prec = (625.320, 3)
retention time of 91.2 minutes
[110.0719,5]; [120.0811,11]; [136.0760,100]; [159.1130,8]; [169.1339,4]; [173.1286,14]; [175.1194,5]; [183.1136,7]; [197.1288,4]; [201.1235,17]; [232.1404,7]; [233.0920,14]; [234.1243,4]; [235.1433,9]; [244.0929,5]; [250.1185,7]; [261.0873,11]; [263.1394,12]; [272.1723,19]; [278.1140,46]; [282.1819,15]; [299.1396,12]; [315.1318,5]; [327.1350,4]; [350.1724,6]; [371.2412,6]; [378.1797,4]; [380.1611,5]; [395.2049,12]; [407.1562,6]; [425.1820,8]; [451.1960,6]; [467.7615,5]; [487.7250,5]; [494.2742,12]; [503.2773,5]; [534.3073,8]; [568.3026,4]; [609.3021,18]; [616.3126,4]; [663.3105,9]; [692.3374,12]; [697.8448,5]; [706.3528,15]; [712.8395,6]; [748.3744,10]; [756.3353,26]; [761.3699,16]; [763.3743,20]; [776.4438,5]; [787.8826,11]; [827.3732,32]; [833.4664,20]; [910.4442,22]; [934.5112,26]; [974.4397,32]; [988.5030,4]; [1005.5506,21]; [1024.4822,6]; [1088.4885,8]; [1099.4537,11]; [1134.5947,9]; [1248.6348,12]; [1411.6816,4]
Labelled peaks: 136.0760: Y immonium; 169.1339: int(VP-CO); 173.1286: a2; 175.1194: y1; 183.1136: b2-H2O; 197.1288: int(VP); 201.1235: b2; 235.1433: int(VY-CO); 244.0929: int(NE); 250.1185: int(YN-CO); 263.1394: int(VY); 272.1723: y2; 278.1140: int(YN); 282.1819: b3-H2O; 299.1396: int(YY-CO); 315.1318: int(NEA); 327.1350: int(YY); 350.1724: int(SVY); 371.2412: y3; 407.1562: int(YNE); 467.7615: y8^2; 494.2742: y9-H2O^2; 503.2773: y9^2; 534.3073: y4; 616.3126: y11-NH3^2; 697.8448: y12-NH3^2; 706.3528: y12^2; 776.4438: y6; 787.8826: y13^2; 833.4664: y7; 934.5112: y8; 1005.5506: y9; 1134.5947: y10; 1248.6348: y11
Best hit: ISVYYNEATGGK(cam)YVPR (0.75)
Observed mass: 1872.938 Da

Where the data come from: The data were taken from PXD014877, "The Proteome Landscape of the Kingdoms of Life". Digestion: trypsin. Mass spectrometer: Q Exactive. Fragmentation method: HCD.